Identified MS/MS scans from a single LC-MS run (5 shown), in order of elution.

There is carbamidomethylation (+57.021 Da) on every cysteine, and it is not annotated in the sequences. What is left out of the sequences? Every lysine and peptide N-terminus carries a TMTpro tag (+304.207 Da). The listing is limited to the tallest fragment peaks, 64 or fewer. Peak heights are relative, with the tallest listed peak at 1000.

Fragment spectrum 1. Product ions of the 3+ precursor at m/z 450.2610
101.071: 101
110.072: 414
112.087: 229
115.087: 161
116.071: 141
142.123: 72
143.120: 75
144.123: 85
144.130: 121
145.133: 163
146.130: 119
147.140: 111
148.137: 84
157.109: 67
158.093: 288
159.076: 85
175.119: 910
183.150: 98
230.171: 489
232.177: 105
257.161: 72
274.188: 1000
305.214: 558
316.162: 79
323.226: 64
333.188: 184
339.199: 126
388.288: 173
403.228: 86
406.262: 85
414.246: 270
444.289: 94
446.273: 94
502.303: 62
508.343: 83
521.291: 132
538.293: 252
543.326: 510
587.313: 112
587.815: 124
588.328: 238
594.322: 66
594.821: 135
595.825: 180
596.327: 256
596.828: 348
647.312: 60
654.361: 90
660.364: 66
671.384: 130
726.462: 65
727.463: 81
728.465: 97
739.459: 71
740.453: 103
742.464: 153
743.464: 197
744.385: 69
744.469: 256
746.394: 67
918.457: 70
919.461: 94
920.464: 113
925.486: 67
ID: TDRQPIGTR picked at isotope +1
Probability: 99%
Not ruled out: -
Calculated monoisotopic mass: 1346.7591 Da
Share of listed intensity explained: 37%
Explained peaks:
101.071: 101 = imm(Q)
110.072: 414 = ?
112.087: 229 = imm(R-NH3)
115.087: 161 = ?
116.071: 141 = ?
142.123: 72 = ?
143.120: 75 = ?
144.123: 85 = ?
144.130: 121 = ?
145.133: 163 = ?
146.130: 119 = ?
147.140: 111 = ?
148.137: 84 = ?
157.109: 67 = y1-H2O
158.093: 288 = y1-NH3
159.076: 85 = ?
175.119: 910 = y1
183.150: 98 = ?
230.171: 489 = ?
232.177: 105 = ?
257.161: 72 = ?
274.188: 1000 = ?
305.214: 558 = intact tag
316.162: 79 = y3-NH3
323.226: 64 = ?
333.188: 184 = y3
339.199: 126 = b3 2+
388.288: 173 = ?
403.228: 86 = b4 2+
406.262: 85 = b1
414.246: 270 = y7 2+
444.289: 94 = ?
446.273: 94 = y4
502.303: 62 = ?
508.343: 83 = ?
521.291: 132 = b2
538.293: 252 = ?
543.326: 510 = y5
587.313: 112 = ?
587.815: 124 = ?
588.328: 238 = ?
594.322: 66 = ?
594.821: 135 = ?
595.825: 180 = ?
596.327: 256 = ?
596.828: 348 = ?
647.312: 60 = ?
654.361: 90 = y6-NH3
660.364: 66 = b3-NH3
671.384: 130 = y6
726.462: 65 = ?
727.463: 81 = ?
728.465: 97 = ?
739.459: 71 = ?
740.453: 103 = ?
742.464: 153 = ?
743.464: 197 = ?
744.385: 69 = ?
744.469: 256 = ?
746.394: 67 = ?
918.457: 70 = ?
919.461: 94 = ?
920.464: 113 = ?
925.486: 67 = y8-NH3

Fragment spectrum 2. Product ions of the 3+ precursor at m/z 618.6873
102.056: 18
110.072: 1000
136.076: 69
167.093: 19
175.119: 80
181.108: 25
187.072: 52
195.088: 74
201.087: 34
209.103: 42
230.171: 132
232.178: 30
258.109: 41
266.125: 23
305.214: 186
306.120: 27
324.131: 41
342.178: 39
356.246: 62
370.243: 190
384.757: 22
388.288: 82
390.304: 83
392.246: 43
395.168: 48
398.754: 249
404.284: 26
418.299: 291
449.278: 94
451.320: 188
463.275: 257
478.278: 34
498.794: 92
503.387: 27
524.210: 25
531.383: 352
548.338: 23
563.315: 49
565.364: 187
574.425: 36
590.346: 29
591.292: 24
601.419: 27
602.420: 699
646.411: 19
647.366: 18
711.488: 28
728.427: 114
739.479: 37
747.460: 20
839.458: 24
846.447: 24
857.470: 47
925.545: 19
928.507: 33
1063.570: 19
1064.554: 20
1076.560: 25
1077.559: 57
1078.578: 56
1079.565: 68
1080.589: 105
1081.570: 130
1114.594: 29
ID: LIAHGEAEYNK picked at isotope +1
Probability: 99%
Not ruled out: -
Calculated monoisotopic mass: 1852.0340 Da
Share of listed intensity explained: 78%
Explained peaks:
102.056: 18 = imm(E)
110.072: 1000 = imm(H)
136.076: 69 = imm(Y)
167.093: 19 = internal HG-CO
175.119: 80 = ?
181.108: 25 = internal AH-CO
187.072: 52 = internal GE
195.088: 74 = internal HG
201.087: 34 = internal EA
209.103: 42 = internal AH
230.171: 132 = ?
232.178: 30 = ?
258.109: 41 = internal GEA
266.125: 23 = internal AHG
305.214: 186 = intact tag
306.120: 27 = internal HGE-H2O
324.131: 41 = internal HGE
342.178: 39 = ?
356.246: 62 = ?
370.243: 190 = b4 2+
384.757: 22 = ?
388.288: 82 = ?
390.304: 83 = a1
392.246: 43 = ?
395.168: 48 = internal AHGE
398.754: 249 = b5 2+
404.284: 26 = ?
418.299: 291 = b1
449.278: 94 = ?
451.320: 188 = y1
463.275: 257 = b6 2+
478.278: 34 = ?
498.794: 92 = b7 2+
503.387: 27 = a2
524.210: 25 = ?
531.383: 352 = b2
548.338: 23 = y2-NH3
563.315: 49 = b8 2+
565.364: 187 = y2
574.425: 36 = a3
590.346: 29 = ?
591.292: 24 = ?
601.419: 27 = ?
602.420: 699 = b3
646.411: 19 = ?
647.366: 18 = ?
711.488: 28 = a4
728.427: 114 = y3
739.479: 37 = b4
747.460: 20 = ?
839.458: 24 = y4-H2O
846.447: 24 = ?
857.470: 47 = y4
925.545: 19 = b6
928.507: 33 = y5
1063.570: 19 = ?
1064.554: 20 = ?
1076.560: 25 = ?
1077.559: 57 = ?
1078.578: 56 = ?
1079.565: 68 = ?
1080.589: 105 = ?
1081.570: 130 = ?
1114.594: 29 = ?

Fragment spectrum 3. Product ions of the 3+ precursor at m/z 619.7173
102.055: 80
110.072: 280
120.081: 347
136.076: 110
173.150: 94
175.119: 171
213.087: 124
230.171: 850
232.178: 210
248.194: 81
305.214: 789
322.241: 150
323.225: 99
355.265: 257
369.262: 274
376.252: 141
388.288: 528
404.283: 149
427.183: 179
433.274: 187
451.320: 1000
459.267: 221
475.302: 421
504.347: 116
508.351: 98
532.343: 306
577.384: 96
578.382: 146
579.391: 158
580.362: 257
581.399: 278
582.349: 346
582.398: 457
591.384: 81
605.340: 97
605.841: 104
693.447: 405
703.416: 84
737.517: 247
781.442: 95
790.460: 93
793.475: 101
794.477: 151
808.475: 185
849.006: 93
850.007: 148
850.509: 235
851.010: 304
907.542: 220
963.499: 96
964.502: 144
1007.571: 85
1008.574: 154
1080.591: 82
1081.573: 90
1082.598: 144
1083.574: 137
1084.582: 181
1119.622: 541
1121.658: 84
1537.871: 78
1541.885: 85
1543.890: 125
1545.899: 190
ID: KPDVDIEK picked at isotope +1
Probability: 99%
Not ruled out: -
Calculated monoisotopic mass: 1855.1236 Da
Share of listed intensity explained: 37%
Explained peaks:
102.055: 80 = imm(E)
110.072: 280 = ?
120.081: 347 = ?
136.076: 110 = ?
173.150: 94 = ?
175.119: 171 = ?
213.087: 124 = ?
230.171: 850 = ?
232.178: 210 = ?
248.194: 81 = ?
305.214: 789 = intact tag
322.241: 150 = ?
323.225: 99 = ?
355.265: 257 = ?
369.262: 274 = b1 2+
376.252: 141 = ?
388.288: 528 = ?
404.283: 149 = ?
427.183: 179 = internal PDVD
433.274: 187 = ?
451.320: 1000 = y1
459.267: 221 = ?
475.302: 421 = b3 2+
504.347: 116 = ?
508.351: 98 = ?
532.343: 306 = ?
577.384: 96 = ?
578.382: 146 = ?
579.391: 158 = ?
580.362: 257 = y2
581.399: 278 = ?
582.349: 346 = b5 2+
582.398: 457 = ?
591.384: 81 = ?
605.340: 97 = ?
605.841: 104 = ?
693.447: 405 = y3
703.416: 84 = b7 2+
737.517: 247 = b1
781.442: 95 = ?
790.460: 93 = y4-H2O
793.475: 101 = ?
794.477: 151 = ?
808.475: 185 = y4
849.006: 93 = ?
850.007: 148 = ?
850.509: 235 = ?
851.010: 304 = ?
907.542: 220 = y5
963.499: 96 = ?
964.502: 144 = ?
1007.571: 85 = ?
1008.574: 154 = ?
1080.591: 82 = ?
1081.573: 90 = ?
1082.598: 144 = ?
1083.574: 137 = ?
1084.582: 181 = ?
1119.622: 541 = y7
1121.658: 84 = ?
1537.871: 78 = ?
1541.885: 85 = ?
1543.890: 125 = ?
1545.899: 190 = ?

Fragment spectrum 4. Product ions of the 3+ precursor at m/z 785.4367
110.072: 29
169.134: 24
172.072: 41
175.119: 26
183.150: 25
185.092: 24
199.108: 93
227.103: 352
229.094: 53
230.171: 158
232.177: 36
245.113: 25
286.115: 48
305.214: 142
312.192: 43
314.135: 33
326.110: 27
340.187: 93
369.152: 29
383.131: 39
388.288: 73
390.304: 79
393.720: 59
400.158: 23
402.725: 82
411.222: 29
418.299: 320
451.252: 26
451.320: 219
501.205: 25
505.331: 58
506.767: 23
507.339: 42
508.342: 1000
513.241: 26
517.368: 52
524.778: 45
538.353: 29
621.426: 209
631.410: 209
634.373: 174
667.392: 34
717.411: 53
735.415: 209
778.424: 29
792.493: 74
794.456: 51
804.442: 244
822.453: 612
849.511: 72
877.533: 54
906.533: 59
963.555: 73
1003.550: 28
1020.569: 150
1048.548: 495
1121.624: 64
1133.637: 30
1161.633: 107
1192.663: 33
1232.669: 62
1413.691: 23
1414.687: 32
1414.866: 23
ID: ISETSPEIATGGGGGNIGK picked at isotope +1
Probability: 99%
Not ruled out: -
Calculated monoisotopic mass: 2352.2782 Da
Share of listed intensity explained: 80%
Explained peaks:
110.072: 29 = ?
169.134: 24 = ?
172.072: 41 = internal GN
175.119: 26 = ?
183.150: 25 = ?
185.092: 24 = internal SP
199.108: 93 = internal PE-CO
227.103: 352 = internal PE
229.094: 53 = internal GGN
230.171: 158 = ?
232.177: 36 = ?
245.113: 25 = ?
286.115: 48 = internal GGGN
305.214: 142 = intact tag
312.192: 43 = ?
314.135: 33 = internal SPE
326.110: 27 = ?
340.187: 93 = internal PEI
369.152: 29 = ?
383.131: 39 = ?
388.288: 73 = ?
390.304: 79 = a1
393.720: 59 = ?
400.158: 23 = ?
402.725: 82 = ?
411.222: 29 = internal PEIA
418.299: 320 = b1
451.252: 26 = ?
451.320: 219 = y1
501.205: 25 = ?
505.331: 58 = b2
506.767: 23 = ?
507.339: 42 = ?
508.342: 1000 = y2
513.241: 26 = ?
517.368: 52 = ?
524.778: 45 = ?
538.353: 29 = ?
621.426: 209 = y3
631.410: 209 = ?
634.373: 174 = b3
667.392: 34 = ?
717.411: 53 = b4-H2O
735.415: 209 = b4
778.424: 29 = ?
792.493: 74 = y5
794.456: 51 = a5
804.442: 244 = b5-H2O
822.453: 612 = b5
849.511: 72 = y6
877.533: 54 = ?
906.533: 59 = y7
963.555: 73 = y8
1003.550: 28 = y9-NH3
1020.569: 150 = y9
1048.548: 495 = b7
1121.624: 64 = y10
1133.637: 30 = a8
1161.633: 107 = b8
1192.663: 33 = y11
1232.669: 62 = b9
1413.691: 23 = ?
1414.687: 32 = ?
1414.866: 23 = ?

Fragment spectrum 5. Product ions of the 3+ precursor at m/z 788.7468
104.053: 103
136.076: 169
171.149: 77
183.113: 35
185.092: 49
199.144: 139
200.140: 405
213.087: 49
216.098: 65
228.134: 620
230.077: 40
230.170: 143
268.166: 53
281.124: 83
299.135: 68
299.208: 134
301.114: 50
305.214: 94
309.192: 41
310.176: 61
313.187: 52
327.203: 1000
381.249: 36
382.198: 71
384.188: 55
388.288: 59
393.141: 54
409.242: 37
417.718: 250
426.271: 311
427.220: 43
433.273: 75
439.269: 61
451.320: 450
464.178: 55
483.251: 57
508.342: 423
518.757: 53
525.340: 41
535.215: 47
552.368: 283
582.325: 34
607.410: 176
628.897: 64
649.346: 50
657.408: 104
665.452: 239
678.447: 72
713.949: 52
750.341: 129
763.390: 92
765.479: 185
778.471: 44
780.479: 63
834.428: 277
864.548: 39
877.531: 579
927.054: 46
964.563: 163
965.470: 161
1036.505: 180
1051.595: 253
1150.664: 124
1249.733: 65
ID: QSENAMAYDNAVSAVGK picked at isotope +1
Probability: 99%
Not ruled out: -
Calculated monoisotopic mass: 2362.2084 Da
Share of listed intensity explained: 36%
Explained peaks:
104.053: 103 = imm(M)
136.076: 169 = imm(Y)
171.149: 77 = ?
183.113: 35 = ?
185.092: 49 = ?
199.144: 139 = ?
200.140: 405 = ?
213.087: 49 = ?
216.098: 65 = ?
228.134: 620 = internal AVG
230.077: 40 = ?
230.170: 143 = ?
268.166: 53 = ?
281.124: 83 = ?
299.135: 68 = ?
299.208: 134 = ?
301.114: 50 = internal DNA
305.214: 94 = intact tag
309.192: 41 = ?
310.176: 61 = ?
313.187: 52 = ?
327.203: 1000 = ?
381.249: 36 = ?
382.198: 71 = ?
384.188: 55 = ?
388.288: 59 = ?
393.141: 54 = internal YDN
409.242: 37 = ?
417.718: 250 = ?
426.271: 311 = ?
427.220: 43 = ?
433.273: 75 = b1
439.269: 61 = ?
451.320: 450 = y1
464.178: 55 = internal AYDN
483.251: 57 = ?
508.342: 423 = y2
518.757: 53 = ?
525.340: 41 = ?
535.215: 47 = ?
552.368: 283 = ?
582.325: 34 = ?
607.410: 176 = y3
628.897: 64 = ?
649.346: 50 = b3
657.408: 104 = ?
665.452: 239 = ?
678.447: 72 = y4
713.949: 52 = ?
750.341: 129 = ?
763.390: 92 = b4
765.479: 185 = y5
778.471: 44 = ?
780.479: 63 = ?
834.428: 277 = b5
864.548: 39 = y6
877.531: 579 = ?
927.054: 46 = ?
964.563: 163 = ?
965.470: 161 = b6
1036.505: 180 = b7
1051.595: 253 = ?
1150.664: 124 = ?
1249.733: 65 = ?

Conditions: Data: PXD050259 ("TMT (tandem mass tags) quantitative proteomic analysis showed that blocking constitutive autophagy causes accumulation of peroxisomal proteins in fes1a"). Source species: Arabidopsis thaliana. Sample details: material: seedlings; medium: MS solid medium. Peptides were generated by digestion with trypsin. Instrument: Q Exactive HF, HCD.